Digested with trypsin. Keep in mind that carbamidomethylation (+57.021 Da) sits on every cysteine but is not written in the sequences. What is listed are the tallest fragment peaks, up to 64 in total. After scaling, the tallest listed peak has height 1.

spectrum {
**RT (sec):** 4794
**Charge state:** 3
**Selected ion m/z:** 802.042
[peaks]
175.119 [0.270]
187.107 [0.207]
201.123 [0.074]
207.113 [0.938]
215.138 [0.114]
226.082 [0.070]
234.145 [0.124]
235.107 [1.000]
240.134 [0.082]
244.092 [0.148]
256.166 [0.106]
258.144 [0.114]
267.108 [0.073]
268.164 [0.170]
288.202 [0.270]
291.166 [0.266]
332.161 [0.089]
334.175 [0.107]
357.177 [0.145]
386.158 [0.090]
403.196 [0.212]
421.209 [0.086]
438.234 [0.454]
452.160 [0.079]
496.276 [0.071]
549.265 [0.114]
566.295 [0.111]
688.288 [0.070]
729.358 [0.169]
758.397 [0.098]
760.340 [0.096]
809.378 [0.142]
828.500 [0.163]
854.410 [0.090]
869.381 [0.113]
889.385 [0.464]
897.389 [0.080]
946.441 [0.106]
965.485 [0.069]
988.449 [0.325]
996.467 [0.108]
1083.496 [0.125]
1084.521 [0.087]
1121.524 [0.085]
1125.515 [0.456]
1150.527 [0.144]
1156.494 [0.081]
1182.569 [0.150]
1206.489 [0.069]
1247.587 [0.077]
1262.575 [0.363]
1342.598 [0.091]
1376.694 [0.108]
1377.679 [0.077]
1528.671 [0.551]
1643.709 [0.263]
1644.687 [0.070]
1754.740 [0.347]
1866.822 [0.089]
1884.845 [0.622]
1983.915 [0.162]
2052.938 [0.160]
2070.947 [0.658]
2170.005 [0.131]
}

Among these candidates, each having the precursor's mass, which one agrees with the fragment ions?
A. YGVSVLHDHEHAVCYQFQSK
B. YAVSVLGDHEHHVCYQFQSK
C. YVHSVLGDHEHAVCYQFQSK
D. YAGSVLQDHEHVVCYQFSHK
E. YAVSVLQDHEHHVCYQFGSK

Best fit: E
The b and y ions that match come to 1 for A, 8 for B, 1 for C, 3 for D and 18 for E.

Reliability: near certain, 99%
Peak annotations:
234.145 → y2
291.166 → y3
438.234 → y4
566.295 → y5
729.358 → y6
889.385 → y7
988.449 → y8
1125.515 → y9
1262.575 → y10
1528.671 → y12
1643.709 → y13
1884.845 → y15
1983.915 → y16
2070.947 → y17
2170.005 → y18
235.107 → b2
334.175 → b3
421.209 → b4
549.265 → y5-NH3
1754.740 → y14-NH3
1866.822 → y15-H2O
2052.938 → y17-H2O
403.196 → b4-H2O
996.467 → b9-NH3
207.113 → a2
187.107 → int. VS
240.134 → int. AVS-H2O
244.092 → int. QD
258.144 → int. AVS
267.108 → int. HE
357.177 → int. LQD
452.160 → int. CYQ